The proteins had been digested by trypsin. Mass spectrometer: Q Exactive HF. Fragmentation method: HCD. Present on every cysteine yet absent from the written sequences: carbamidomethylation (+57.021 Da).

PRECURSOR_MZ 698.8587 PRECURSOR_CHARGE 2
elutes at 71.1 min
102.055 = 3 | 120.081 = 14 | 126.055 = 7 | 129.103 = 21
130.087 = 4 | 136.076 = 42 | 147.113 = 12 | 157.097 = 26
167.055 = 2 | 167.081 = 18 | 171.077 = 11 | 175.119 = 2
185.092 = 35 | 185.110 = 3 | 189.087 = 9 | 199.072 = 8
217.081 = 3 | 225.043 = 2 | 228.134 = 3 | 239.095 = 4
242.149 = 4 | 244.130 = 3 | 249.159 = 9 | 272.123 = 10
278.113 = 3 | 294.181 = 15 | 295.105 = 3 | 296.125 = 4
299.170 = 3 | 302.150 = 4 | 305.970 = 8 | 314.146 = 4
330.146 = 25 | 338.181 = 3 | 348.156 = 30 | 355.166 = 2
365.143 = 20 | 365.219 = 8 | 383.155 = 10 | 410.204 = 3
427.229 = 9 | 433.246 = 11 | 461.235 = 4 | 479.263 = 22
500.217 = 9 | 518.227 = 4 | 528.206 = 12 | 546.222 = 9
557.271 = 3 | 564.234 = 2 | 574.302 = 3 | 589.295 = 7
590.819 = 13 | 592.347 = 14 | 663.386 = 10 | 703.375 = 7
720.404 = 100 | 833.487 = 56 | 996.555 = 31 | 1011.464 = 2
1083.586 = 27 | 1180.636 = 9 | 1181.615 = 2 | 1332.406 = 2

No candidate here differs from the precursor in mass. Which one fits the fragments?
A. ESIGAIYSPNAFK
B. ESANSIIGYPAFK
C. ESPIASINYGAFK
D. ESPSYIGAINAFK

Answer: D

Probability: 0.99
Assigned peaks:
| m/z | ion |
|---|---|
| 147.11 | y1 |
| 294.18 | y2 |
| 365.22 | y3 |
| 479.26 | y4 |
| 592.35 | y5 |
| 663.39 | y6 |
| 720.40 | y7 |
| 833.49 | y8 |
| 996.56 | y9 |
| 1083.59 | y10 |
| 1180.64 | y11 |
| 590.82 | y11++ |
| 217.08 | b2 |
| 564.23 | b5 |
| 129.10 | y1-H2O |
| 130.09 | y1-NH3 |
| 703.38 | y7-NH3 |
| 199.07 | b2-H2O |
| 296.13 | b3-H2O |
| 383.16 | b4-H2O |
| 546.22 | b5-H2O |
| 102.06 | a1 |
| 189.09 | a2 |
| 157.10 | internal-SP-CO |
| 167.08 | internal-SP-H2O |
| 185.09 | internal-SP |
| 228.13 | internal-IN |
| 242.15 | internal-IGA |
| 272.12 | internal-SPS |
| 299.17 | internal-AIN |
| 330.15 | internal-PSY-H2O |
| 348.16 | internal-PSY |
| 589.30 | internal-PSYIGA |
| 120.08 | Imm-F |
| 136.08 | Imm-Y |